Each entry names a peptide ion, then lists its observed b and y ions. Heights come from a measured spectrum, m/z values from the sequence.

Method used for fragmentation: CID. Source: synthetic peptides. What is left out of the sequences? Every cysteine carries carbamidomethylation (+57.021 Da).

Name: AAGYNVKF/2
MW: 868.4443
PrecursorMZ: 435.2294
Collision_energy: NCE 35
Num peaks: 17
143.081 19 b2
166.086 36 y1
200.103 3 b3
294.181 17 y2
335.682 11 y5++
352.690 7 b7++
363.166 7 b4
364.192 11 y6++
393.250 6 y3
399.711 9 y7++
477.209 3 b5
507.293 16 y4
576.278 21 b6
670.356 7 y5
704.373 39 b7
727.377 100 y6
798.414 6 y7

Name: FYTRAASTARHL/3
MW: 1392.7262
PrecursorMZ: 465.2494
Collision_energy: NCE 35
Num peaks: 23
284.648 2 b4++
299.177 4 y5++
311.139 5 b2
342.693 7 y6++
355.685 7 b6++
378.212 1 y7++
399.201 11 b7++
412.187 5 b3
413.730 2 y8++
425.262 3 y3
449.725 5 b8++
485.243 3 b9++
491.781 9 y9++
496.299 11 y4
542.305 100 y10++
563.294 7 b10++
597.347 11 y5
623.836 44 y11++
631.823 39 b11++
639.325 2 b5
684.379 12 y6
710.362 6 b6
797.394 5 b7

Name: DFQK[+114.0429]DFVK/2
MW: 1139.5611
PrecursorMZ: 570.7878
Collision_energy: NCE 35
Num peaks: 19
246.181 9 y2
254.642 9 y4++
263.103 19 b2
317.153 2 b4++
374.667 6 b5++
375.711 4 y5++
391.161 13 b3
393.250 25 y3
439.740 42 y6++
448.201 3 b6++
497.735 6 b7++
508.277 53 y4
513.274 79 y7++
633.299 23 b4
748.326 17 b5
750.414 100 y5
878.473 57 y6
895.394 10 b6
994.463 52 b7

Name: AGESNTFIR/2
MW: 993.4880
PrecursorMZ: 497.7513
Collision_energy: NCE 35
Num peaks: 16
175.119 34 y1
258.108 22 b3
288.203 36 y2
345.140 17 b4
433.722 42 y7++
435.271 58 y3
459.183 15 b5
462.233 15 y8++
536.319 49 y4
560.231 12 b6
650.362 47 y5
707.299 10 b7
737.394 100 y6
820.384 25 b8
866.437 14 y7
923.458 5 y8

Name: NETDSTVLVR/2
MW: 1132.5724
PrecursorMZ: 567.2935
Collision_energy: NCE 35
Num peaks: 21
175.119 7 y1
244.093 44 b2
274.187 11 y2
294.197 1 y5++
337.713 13 y6++
345.140 8 b3
387.271 24 y3
395.227 2 y7++
445.751 1 y8++
460.167 14 b4
486.340 14 y4
510.272 5 y9++
547.199 5 b5
587.388 9 y5
648.247 3 b6
674.420 18 y6
747.316 5 b7
789.446 28 y7
860.400 4 b8
890.494 100 y8
959.468 7 b9